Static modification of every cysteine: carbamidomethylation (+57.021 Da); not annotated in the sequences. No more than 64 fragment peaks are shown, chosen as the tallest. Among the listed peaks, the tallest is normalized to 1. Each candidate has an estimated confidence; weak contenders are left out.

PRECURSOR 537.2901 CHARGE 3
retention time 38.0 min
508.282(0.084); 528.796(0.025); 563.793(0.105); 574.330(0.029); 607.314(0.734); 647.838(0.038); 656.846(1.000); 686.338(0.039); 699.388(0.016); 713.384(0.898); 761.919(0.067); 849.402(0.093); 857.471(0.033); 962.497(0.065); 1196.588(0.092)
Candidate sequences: {"SPLVSFLYERGWR": "99%"}
Modifications: none
Theoretical neutral mass: 1608.8413 Da
Precursor error: +4.5 ppm
Explained intensity: 98%
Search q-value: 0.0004
Protein: Uncharacterized methyltransferase At2g41040, chloroplastic (At2g41040, Q0WPT7)
Location: 146-158
Order taken from the database: F6-E9, R10-R13
Explained peaks: 508.282 y12+++, 563.793 y8++, 574.330 y4, 607.314 y9++, 647.838 y10-H2O++, 656.846 y10++, 686.338 y5-NH3, 713.384 y11++, 761.919 y12++, 849.402 y6-NH3, 962.497 y7-NH3, 1196.588 y9-NH3

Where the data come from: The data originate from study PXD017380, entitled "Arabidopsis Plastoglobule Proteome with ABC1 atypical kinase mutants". The material is from Arabidopsis thaliana. Conditions of this sample: strain: Col-0; time: 2.5 weeks growth; medium: soil, 16 hour photoperiod. The protease here was trypsin. MS used: Q Exactive.